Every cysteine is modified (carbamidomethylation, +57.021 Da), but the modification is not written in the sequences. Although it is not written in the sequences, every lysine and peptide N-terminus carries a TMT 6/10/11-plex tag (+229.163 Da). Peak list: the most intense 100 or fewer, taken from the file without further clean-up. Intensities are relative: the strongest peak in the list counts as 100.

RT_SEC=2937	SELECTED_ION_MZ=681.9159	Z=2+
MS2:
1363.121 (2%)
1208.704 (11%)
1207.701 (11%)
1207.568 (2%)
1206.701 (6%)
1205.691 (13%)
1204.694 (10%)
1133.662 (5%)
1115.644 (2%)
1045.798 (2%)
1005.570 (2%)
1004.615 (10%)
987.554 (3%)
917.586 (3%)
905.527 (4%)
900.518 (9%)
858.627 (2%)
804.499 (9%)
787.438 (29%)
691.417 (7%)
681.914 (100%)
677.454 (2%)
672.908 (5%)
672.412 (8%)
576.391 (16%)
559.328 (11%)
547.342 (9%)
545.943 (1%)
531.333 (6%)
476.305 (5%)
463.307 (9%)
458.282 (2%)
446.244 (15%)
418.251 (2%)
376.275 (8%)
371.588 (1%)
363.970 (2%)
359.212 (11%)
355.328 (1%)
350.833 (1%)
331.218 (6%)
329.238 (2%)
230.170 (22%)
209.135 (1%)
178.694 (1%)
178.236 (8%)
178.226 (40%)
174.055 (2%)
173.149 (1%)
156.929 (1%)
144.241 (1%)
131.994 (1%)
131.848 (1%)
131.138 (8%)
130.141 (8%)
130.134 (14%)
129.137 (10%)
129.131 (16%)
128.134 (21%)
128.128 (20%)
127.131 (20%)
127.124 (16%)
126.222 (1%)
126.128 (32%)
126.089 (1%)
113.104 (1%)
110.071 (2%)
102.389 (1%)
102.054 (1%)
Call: ESILDLSK, probability 99%
Modifications: only the fixed ones | Chemical formula: C55[13C]8H109N11[15N]2O19 | Precursor error: +0.1 ppm | Backbone bonds with an ion: 7 of 7 | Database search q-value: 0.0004 | Order not shown by the fragments: none
Ion assignments: 102.05 immonium E, 126.13 tag reporter, 127.12 tag reporter, 127.13 tag reporter, 128.13 tag reporter, 128.13 tag reporter, 129.13 tag reporter, 129.14 tag reporter, 130.13 tag reporter, 130.14 tag reporter, 131.14 tag reporter, 230.17 cleaved tag, 331.22 a1, 359.21 b1, 376.28 y1, 418.25 a2, 446.24 b2, 463.31 y2, 531.33 a3, 559.33 b3, 576.39 y3, 672.41 b4, 681.91 precursor^2, 691.42 y4, 787.44 b5, 804.50 y5, 900.52 b6, 917.59 y6, 987.55 b7, 1004.62 y7

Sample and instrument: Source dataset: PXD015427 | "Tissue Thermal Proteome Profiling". The sample was taken from Rattus norvegicus. Proteins were cut into peptides with trypsin. Instrument and fragmentation method: Q Exactive, HCD.